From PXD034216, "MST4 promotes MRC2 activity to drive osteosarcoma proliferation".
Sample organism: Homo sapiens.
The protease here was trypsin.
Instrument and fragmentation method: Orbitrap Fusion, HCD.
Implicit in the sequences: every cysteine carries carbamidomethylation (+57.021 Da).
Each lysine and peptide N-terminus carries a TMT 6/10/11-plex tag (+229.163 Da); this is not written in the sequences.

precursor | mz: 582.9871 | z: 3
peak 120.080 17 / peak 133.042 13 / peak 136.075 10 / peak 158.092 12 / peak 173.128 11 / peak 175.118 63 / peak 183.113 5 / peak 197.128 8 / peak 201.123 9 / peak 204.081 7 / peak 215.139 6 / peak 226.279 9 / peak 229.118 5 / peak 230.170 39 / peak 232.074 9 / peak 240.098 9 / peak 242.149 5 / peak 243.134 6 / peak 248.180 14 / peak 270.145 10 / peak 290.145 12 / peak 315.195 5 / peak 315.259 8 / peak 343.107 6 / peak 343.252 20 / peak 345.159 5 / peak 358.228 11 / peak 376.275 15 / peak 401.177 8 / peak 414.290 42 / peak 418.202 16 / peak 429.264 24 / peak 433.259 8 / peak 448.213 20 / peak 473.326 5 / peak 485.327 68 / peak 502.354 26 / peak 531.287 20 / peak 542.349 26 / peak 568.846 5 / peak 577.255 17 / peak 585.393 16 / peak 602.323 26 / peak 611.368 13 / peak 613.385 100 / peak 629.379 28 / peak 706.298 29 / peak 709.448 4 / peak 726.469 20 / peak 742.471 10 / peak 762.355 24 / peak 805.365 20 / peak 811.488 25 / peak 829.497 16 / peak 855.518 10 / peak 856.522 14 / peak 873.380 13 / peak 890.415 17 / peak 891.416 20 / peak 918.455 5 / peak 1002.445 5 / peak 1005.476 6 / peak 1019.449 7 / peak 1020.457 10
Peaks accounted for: 158.092 = y1-17; 175.118 = y1; 230.170 = tag ion; 358.228 = b1; 429.264 = b2; 448.213 = y4; 542.349 = b3; 577.255 = y5; 611.368 = b4-18; 629.379 = b4; 706.298 = y6; 742.471 = b5; 805.365 = y7; 811.488 = b6-18; 829.497 = b6; 918.455 = y8; 1005.476 = y9
Likeliest peptide: QAISLSLVEEGSER
Estimated probability: 99%
Mods: only the fixed ones
Matched intensity: 34%
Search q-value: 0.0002
Organism: Homo sapiens
Order not fixed by the main ion series: G11-E13